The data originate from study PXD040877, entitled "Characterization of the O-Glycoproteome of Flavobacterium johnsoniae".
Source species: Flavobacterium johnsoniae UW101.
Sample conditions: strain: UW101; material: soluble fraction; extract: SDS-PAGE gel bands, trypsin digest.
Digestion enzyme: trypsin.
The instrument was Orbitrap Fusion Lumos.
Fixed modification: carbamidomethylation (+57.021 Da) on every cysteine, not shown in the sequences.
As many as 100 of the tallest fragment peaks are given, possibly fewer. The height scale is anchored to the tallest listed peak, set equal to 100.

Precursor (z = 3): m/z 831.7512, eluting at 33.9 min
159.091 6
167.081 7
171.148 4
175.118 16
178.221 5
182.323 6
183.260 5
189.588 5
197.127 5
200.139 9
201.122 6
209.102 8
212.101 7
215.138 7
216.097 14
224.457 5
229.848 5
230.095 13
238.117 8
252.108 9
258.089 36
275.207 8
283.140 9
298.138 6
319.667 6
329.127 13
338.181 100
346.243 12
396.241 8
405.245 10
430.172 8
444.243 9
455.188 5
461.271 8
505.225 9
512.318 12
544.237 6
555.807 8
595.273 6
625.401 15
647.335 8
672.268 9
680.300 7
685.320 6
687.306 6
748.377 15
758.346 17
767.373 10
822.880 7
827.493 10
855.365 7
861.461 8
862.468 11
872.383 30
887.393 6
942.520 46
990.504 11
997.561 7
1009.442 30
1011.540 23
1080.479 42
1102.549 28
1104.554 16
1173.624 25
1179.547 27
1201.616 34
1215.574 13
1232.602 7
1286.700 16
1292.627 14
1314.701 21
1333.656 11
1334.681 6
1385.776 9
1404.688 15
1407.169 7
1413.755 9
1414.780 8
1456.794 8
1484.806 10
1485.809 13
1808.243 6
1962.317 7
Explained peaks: 175.118 = y1; 197.127 = int(IT-H2O); 209.102 = int(AH); 215.138 = int(IT); 252.108 = int(HN); 338.181 = y2; 405.245 = b7-H2O^2+; 505.225 = y8^2+; 512.318 = b4; 625.401 = b5; 687.306 = y5; 758.346 = y6; 827.493 = b7; 855.365 = y7-NH3; 872.383 = y7; 942.520 = b8; 1009.442 = y8; 1080.479 = y9; 1102.549 = b9; 1173.624 = a10; 1179.547 = y10; 1201.616 = b10; 1286.700 = a11; 1292.627 = y11; 1314.701 = b11; 1484.806 = b13; 1485.809 = b13 13C
Top candidate: RIIEITTDCVIVAHNASFDYR, probability 99%
Mods: only the fixed ones
Chemical formula: C109H173N31O34S
Calculated monoisotopic mass: 2492.2482 Da
Intensity explained: 53%
Bonds covered: 14 of 20
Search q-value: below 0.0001
Protein's organism: Flavobacterium johnsoniae
Stretches of unproven order: R1-E4, S17-D19